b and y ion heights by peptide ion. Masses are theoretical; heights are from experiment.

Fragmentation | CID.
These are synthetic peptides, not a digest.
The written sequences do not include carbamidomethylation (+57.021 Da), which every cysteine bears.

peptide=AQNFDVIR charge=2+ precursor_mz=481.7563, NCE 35
175.119 61 y1+
200.103 291 b2+
288.203 84 y2+
314.146 70 b3+
382.208 7 y6++
387.271 50 y3+
446.238 69 y7++
461.214 83 b4+
502.298 142 y4+
576.241 37 b5+
649.367 198 y5+
675.310 32 b6+
763.410 999 y6+
788.394 60 b7+
891.468 1 y7+

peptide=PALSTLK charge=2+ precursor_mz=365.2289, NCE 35
147.113 117 y1+
169.097 316 b2+
260.197 28 y2+
281.184 3 y5++
282.181 81 b3+
361.245 1 y3+
369.213 8 b4+
448.277 197 y4+
470.261 41 b5+
561.361 999 y5+
583.345 30 b6+
632.398 585 y6+

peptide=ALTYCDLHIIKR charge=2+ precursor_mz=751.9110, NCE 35
286.176 48 b3+
303.214 81 y2+
390.266 15 y6++
416.298 192 y3+
447.780 28 y7++
449.239 21 b4+
527.795 130 y8++
529.382 213 y4+
544.266 7 b9++
600.808 26 b10++
609.270 343 b5+
609.327 343 y9++
659.850 999 y10++
664.855 6 b11++
666.441 314 y5+
716.392 140 y11++
724.297 140 b6+
779.525 442 y6+
837.381 24 b7+
894.552 247 y7+
974.440 176 b8+
1054.583 345 y8+
1087.524 221 b9+
1200.608 145 b10+
1217.646 149 y9+
1318.694 89 y10+
1328.703 99 b11+

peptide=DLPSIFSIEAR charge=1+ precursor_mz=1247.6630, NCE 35
375.199 2 y3+
413.203 1 b4+
488.283 3 y4+
526.287 2 b5+
575.315 9 y5+
673.356 5 b6+
722.383 13 y6+
760.388 5 b7+
835.467 14 y7+
873.472 3 b8+
922.499 22 y8+
1002.514 20 b9+
1019.552 75 y9+
1073.551 5 b10+
1132.636 999 y10+

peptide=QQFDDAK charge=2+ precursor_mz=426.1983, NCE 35
147.113 140 y1+
218.150 664 y2+
257.124 71 b2+
298.140 74 y5++
333.177 607 y3+
362.169 111 y6++
448.204 759 y4+
519.220 83 b4+
595.272 999 y5+
634.247 440 b5+
705.284 66 b6+
723.331 58 y6+

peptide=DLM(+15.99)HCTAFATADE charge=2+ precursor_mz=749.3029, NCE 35
229.118 2 b2+
263.087 229 y2+
334.124 142 y3+
376.154 6 b3+
387.649 1 b6++
423.168 3 b7++
435.172 345 y4+
496.702 19 b8++
506.209 396 y5+
513.213 11 b4+
532.220 112 b9++
561.730 4 y10++
582.744 353 b10++
618.263 221 b11++
635.247 64 y11++
653.278 333 y6+
673.243 21 b5+
675.776 732 b12++
691.789 23 y12++
724.315 73 y7+
774.291 97 b6+
825.362 18 y8+
845.328 471 b7+
985.393 11 y9+
992.396 741 b8+
1063.434 999 b9+
1122.452 24 y10+
1164.481 375 b10+
1235.518 226 b11+
1269.487 5 y11+
1350.545 25 b12+
1382.572 3 y12+